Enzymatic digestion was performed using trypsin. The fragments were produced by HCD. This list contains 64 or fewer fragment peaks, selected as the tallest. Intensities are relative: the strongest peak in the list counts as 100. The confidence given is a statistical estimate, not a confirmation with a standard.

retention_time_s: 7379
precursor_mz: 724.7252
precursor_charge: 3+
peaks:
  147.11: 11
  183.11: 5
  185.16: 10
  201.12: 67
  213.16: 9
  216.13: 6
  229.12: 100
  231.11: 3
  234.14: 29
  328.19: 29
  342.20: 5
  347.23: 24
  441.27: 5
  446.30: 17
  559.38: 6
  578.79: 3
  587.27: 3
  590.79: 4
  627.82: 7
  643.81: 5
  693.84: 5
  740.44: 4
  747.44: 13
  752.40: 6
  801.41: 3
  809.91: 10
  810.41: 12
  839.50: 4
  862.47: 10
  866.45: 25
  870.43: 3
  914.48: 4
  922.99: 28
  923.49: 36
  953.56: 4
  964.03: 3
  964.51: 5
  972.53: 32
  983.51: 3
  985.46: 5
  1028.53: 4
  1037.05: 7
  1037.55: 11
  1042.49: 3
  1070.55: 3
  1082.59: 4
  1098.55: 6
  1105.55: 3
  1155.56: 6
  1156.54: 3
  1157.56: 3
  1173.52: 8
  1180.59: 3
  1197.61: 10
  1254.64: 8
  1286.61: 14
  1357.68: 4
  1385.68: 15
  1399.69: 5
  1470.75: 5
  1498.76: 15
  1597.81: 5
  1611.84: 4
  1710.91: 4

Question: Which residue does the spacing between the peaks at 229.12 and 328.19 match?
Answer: Observed 99.07, residue mass 99.07, matched to valine (V).

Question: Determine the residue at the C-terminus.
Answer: Lysine, K.

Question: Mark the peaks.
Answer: 147.11 y1 +K, 234.14 y2 +S, 347.23 y3 +L, 446.30 y4 +V, 559.38 y5 +I, 747.44 y7 +GM, 862.47 y8 +N[+0.9840], 1105.55 y10 +NE, 752.40 y13^2 +RIE, 809.91 y14^2 +D, 866.45 y15^2 +I, 922.99 y16^2 +L, 972.53 y17^2 +V, 1037.05 y18^2 +E, 229.12 b2 +VE, 328.19 b3 +V, 441.27 b4 +L, 216.13 y2-H2O, 914.48 y16-NH3^2, 1028.53 y18-NH3^2, 201.12 a2, 185.16 internal VL-CO, 213.16 internal VL, 342.20 internal EVL, 810.41 y14^2 M+1, 923.49 y16^2 M+1, 1037.55 y18^2 M+1

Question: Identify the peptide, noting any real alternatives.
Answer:
1) VEVLIDRIENEN[+0.9840]GMIVLSK | 98%

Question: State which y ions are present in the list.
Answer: y1, y2, y3, y4, y5, y7, y8, y10, y13, y14, y15, y16, y17 and y18.

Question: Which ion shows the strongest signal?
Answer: The ion observed at m/z 229.12 is b2. It represents the first 2 residues (VE), charge 1+.